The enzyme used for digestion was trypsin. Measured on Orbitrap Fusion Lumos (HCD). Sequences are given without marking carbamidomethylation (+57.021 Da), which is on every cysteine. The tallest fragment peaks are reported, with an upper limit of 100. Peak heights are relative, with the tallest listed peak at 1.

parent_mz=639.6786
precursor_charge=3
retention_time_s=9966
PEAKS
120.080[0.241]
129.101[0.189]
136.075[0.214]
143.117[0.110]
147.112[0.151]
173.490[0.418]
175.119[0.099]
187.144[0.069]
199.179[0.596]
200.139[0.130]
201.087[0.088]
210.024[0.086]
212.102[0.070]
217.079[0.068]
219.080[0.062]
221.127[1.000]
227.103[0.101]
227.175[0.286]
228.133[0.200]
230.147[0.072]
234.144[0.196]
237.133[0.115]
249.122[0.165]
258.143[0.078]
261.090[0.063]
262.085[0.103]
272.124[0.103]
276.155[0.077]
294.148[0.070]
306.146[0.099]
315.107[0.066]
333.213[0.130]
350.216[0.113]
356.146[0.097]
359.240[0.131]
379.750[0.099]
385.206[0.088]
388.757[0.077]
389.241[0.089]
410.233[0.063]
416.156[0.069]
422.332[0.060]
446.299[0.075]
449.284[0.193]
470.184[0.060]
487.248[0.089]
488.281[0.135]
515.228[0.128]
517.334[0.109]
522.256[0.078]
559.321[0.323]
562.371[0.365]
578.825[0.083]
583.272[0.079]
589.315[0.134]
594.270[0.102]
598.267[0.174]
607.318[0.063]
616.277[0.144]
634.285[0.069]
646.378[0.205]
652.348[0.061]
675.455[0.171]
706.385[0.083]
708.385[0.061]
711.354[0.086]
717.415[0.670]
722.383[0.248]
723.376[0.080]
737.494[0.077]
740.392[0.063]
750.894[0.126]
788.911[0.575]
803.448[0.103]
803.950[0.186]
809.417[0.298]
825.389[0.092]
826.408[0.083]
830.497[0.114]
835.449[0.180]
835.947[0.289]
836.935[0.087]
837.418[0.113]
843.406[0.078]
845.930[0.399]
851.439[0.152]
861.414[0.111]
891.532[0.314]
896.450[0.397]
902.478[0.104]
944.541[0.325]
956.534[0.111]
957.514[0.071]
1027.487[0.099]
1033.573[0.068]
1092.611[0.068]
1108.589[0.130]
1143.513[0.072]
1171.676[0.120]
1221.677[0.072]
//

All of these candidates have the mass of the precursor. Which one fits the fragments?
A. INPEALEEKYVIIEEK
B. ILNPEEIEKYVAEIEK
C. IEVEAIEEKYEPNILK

Best fit: B

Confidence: very high
What each peak is:
y1-H2O	129.101
imm Y	136.075
y1	147.112
a2	199.179
b2	227.175
y2-H2O	258.143
y2	276.155
internal PEE	356.146
y3	389.241
y5	589.315
y12^2	740.392
y13^2	788.911
y14-H2O^2	836.935
y14-NH3^2	837.418
y14^2	845.930
y7	851.439
y15^2	902.478
y9	1108.589
y10	1221.677